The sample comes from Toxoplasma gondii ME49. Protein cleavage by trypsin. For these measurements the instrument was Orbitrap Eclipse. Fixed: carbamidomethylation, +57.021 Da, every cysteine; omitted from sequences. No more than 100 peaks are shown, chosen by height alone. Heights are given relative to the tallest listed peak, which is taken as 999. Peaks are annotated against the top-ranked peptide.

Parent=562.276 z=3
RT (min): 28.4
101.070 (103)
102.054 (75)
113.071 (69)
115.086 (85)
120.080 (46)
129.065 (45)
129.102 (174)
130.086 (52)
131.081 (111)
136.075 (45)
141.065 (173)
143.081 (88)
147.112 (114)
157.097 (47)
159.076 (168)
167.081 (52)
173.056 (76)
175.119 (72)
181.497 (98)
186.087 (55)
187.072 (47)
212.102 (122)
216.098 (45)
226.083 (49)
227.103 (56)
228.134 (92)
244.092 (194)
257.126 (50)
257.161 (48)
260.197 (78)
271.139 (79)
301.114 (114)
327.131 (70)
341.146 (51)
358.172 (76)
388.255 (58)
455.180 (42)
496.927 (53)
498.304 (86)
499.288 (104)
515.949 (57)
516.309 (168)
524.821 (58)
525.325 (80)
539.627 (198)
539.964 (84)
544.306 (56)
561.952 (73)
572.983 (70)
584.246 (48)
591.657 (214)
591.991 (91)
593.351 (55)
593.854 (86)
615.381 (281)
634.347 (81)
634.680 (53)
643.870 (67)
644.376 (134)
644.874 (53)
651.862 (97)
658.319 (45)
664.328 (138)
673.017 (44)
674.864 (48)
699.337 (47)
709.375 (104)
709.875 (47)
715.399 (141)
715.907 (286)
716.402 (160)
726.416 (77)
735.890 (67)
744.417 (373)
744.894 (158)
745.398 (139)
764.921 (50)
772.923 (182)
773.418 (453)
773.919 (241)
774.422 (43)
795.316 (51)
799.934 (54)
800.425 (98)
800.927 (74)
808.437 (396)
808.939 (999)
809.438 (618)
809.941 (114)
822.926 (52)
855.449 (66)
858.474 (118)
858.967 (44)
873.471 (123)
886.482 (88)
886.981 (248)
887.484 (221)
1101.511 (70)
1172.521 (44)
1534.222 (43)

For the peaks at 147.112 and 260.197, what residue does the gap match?
Gap of 113.085 observed, consistent with residue mass 113.084 for leucine or isoleucine (L/I).

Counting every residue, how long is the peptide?
A total of 15 residues.

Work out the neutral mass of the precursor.
M = (m/z − 1.00728) × 3 = 1683.806 Da.

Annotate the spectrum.
y1 +K at 147.112 | y2 +L at 260.197 | y3 +Q at 388.255 | y4 +Q at 516.309 | y5 +V at 615.381 | y6 +E at 744.417 | y7 +E at 873.471 | y11^2 at 664.328 | b2 +AA at 143.081 | b3 +Q at 271.139 | b4 +S at 358.172 | y1-H2O at 129.102 | y1-NH3 at 130.086 | y4-H2O at 498.304 | y4-NH3 at 499.288 | y6-H2O at 726.416 | y7-H2O at 855.449 | y12-NH3^2 at 699.337 | b4-NH3 at 341.146 | b8-NH3 at 795.316 | a2 at 115.086 | immonium Q at 101.070 | immonium E at 102.054

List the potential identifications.
AAQSPENNEEVQQLK
ID confidence: 0.99
Alternatives: none

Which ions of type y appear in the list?
y1, y2, y3, y4, y5, y6, y7 and y11.

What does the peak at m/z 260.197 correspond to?
m/z 260.197 is identified as y2, representing the last 2 residues (LK), charge 1+.

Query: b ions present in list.
b2, b3 and b4.

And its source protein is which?
Kinesin heavy chain, putative (TGME49_273560, A0A125YU28), residues 486 to 500.